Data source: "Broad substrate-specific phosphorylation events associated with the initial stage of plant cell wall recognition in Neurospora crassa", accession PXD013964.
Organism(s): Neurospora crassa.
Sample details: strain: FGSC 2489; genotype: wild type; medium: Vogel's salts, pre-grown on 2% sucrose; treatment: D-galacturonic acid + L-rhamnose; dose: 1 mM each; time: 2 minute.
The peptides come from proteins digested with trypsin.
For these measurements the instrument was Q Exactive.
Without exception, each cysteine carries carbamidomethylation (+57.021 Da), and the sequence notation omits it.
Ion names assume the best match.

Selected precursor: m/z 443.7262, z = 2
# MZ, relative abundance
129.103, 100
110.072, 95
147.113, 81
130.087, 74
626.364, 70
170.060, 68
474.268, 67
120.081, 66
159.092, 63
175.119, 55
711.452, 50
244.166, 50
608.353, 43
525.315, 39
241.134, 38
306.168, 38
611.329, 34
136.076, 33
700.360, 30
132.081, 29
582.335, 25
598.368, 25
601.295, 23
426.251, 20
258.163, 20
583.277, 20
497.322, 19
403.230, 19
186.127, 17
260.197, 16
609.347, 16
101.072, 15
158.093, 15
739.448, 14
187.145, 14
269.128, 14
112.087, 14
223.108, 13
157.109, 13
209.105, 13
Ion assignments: y1-H2O+ (129.103), y1-NH3+ (130.087), y1+ (147.113), imm(W) (159.092), y2+ (244.166), a2+ (258.163), y5-H2O+ (583.277), y5+ (601.295), y6+ (700.360)
Assignment: WVENNPK, 90% / GAFHAVER, 10%
The fragments do not clearly separate these candidates.
Residues the ladder does not order: E3-N5